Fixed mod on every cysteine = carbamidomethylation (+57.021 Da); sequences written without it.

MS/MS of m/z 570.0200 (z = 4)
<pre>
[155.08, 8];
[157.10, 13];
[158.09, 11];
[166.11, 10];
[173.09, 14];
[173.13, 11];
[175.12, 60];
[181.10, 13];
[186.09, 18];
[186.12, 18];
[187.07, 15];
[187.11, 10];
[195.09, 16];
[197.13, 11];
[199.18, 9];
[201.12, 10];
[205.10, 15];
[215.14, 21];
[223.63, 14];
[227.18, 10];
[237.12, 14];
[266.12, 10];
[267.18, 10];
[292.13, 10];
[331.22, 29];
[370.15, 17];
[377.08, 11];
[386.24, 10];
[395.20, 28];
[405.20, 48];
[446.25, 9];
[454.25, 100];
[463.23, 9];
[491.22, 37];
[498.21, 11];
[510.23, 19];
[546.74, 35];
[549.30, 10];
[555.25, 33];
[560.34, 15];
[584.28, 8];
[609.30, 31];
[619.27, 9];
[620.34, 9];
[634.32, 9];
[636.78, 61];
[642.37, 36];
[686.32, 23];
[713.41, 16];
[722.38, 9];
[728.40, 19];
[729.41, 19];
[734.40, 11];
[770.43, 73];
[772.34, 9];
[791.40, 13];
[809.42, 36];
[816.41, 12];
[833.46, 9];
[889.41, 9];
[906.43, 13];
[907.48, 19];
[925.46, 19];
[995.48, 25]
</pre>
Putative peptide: GKVTYANGDVYQGDFTDDRR [very high]
Formula: C97H145N29O35 | Calculated monoisotopic mass: 2276.0458 Da | From protein: MORN repeat protein (SPO0425, Q5LWB7) | Protein positions: 235-254 | Protein's organism: Ruegeria pomeroyi | Precursor neutral mass: 2276.051 Da | Residues whose order the peaks leave open: G1-K2, V3-T4, G13-D14, F15-D17
Fragment matches: {"y1-NH3": 158.09, "y2^2": 166.11, "y1": 175.12, "b2": 186.12, "y3^2": 223.63, "b3-H2O": 267.18, "y2": 331.22, "b4": 386.24, "y6^2": 405.20, "y3": 446.25, "y8^2": 491.22, "y9-NH3^2": 546.74, "b5": 549.30, "y9^2": 555.25, "b6": 620.34, "y10^2": 636.78, "y11^2": 686.32, "y13^2": 772.34, "b8": 791.40, "b9-NH3": 889.41, "b9": 906.43}
Likely also present: AAGESLVDYGR, 2+, precursor 569.28. Ions: y3 395.20, y4 510.23, y5 609.30, y6 722.38, y7 809.42, y9 995.48

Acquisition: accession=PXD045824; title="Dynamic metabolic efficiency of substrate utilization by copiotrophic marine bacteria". The study covers Alteromonas macleodii and Ruegeria pomeroyi DSS-3. Sample conditions: strain: DSS-3; material: cells; medium: acetate. Proteins were cut into peptides with trypsin. Acquisition was done on Orbitrap Fusion.